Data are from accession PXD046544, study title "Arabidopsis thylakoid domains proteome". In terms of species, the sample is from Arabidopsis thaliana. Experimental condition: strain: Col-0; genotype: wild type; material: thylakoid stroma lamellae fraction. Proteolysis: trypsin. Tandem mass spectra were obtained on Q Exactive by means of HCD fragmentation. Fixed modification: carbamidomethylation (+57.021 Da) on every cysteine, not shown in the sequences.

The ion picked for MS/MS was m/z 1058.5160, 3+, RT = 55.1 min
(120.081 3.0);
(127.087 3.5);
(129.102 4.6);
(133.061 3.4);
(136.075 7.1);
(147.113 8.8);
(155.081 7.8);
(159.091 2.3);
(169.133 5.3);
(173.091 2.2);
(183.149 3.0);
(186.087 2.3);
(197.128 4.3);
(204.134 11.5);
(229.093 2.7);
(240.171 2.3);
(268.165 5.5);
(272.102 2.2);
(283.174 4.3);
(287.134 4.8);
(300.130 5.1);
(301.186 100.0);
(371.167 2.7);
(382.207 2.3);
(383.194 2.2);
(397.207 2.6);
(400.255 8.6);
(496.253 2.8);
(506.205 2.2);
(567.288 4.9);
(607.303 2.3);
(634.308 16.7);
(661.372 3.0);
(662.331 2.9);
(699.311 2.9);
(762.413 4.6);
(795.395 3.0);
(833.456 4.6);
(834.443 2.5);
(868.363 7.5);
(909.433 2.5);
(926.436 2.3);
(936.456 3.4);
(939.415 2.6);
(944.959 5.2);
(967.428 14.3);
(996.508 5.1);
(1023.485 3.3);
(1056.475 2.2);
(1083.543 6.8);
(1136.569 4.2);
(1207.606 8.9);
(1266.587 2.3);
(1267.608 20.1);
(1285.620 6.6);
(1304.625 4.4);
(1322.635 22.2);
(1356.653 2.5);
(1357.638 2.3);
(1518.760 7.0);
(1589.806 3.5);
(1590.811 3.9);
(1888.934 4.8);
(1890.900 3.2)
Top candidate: GPIENLFDHIADPVANNAW[Dioxidation]AYATNFVPGK
Certainty: 0.85
Close rivals: another sequence or form - 0.15
Monoisotopic mass: 3172.5254 Da
Precursor mass error: +0.2 ppm
Intensity explained: 86%
Bond coverage: 19 of 28
Precursor neutral mass: 3172.526 Da
Identified fragments:
147.11  y1
204.13  y2
301.19  y3
400.26  y4
661.37  y6
762.41  y7
833.46  y8
996.51  y9
1285.62  y11
1356.65  y12
155.08  b2
268.17  b3
397.21  b4
1023.49  b9
1136.57  b10
1207.61  b11
1322.64  b12
1518.76  b14
1589.81  b15
795.40  b15++
909.43  b17++
1888.93  b18
944.96  b18++
129.10  y1-H2O
283.17  y3-H2O
1267.61  y11-H2O
634.31  y11-H2O++
1266.59  y23-H2O++
607.30  b6-NH3
1304.63  b12-H2O
936.46  b18-NH3++
127.09  a2
240.17  a3
169.13  internal PV-CO
173.09  internal AT
186.09  internal AN
197.13  internal PV
229.09  internal NN
287.13  internal ATN
300.13  internal ANN
371.17  internal ANNA
382.21  internal PVAN
383.19  internal ADPV
496.25  internal PVANN
567.29  internal PVANNA
120.08  F immonium
136.08  Y immonium
159.09  W immonium
1590.81  b15 isotope